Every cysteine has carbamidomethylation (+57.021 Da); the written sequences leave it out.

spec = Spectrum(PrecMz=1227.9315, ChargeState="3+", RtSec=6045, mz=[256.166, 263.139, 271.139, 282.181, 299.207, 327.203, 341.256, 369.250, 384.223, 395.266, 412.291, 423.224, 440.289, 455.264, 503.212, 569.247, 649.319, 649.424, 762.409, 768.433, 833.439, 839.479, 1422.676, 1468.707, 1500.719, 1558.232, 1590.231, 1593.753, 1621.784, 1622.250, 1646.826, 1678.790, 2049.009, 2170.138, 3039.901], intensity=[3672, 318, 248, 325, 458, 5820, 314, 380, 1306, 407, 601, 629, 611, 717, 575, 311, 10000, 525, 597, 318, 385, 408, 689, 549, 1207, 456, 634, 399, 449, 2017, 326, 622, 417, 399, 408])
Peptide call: AALAIGADGVM[+15.9949]AEVHPDPSVALSDSAQQMAIPEFEK
P(correct): 30%
Next best: AALAIGADGVMAEVHPDPSVALSDSAQQM[+15.9949]AIPEFEK (prob. 25%)
Precursor neutral mass: 3680.773 Da
What each peak is (first sequence): 649.32 = y5; 327.20 = b4; 256.17 = b3; 423.22 = y3; 440.29 = b5; 412.29 = a5; 762.41 = y6; 503.21 = internal PEFE; 299.21 = a4; 833.44 = y7; 369.25 = internal ALAI; 282.18 = internal AIP

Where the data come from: Species in the dataset: Escherichia coli and Bacillus subtilis subsp. subtilis 6051-HGW. Recorded for this sample: strain: ATCC 6051; material: cells; medium: Bacillus minimal medium with glucose; treatment: glucose-2-13C labeling; dose: 0% 13C2 glucose (natural abundance). Proteolytic enzyme: trypsin. The spectra come from Q Exactive Plus, and fragmentation was by HCD.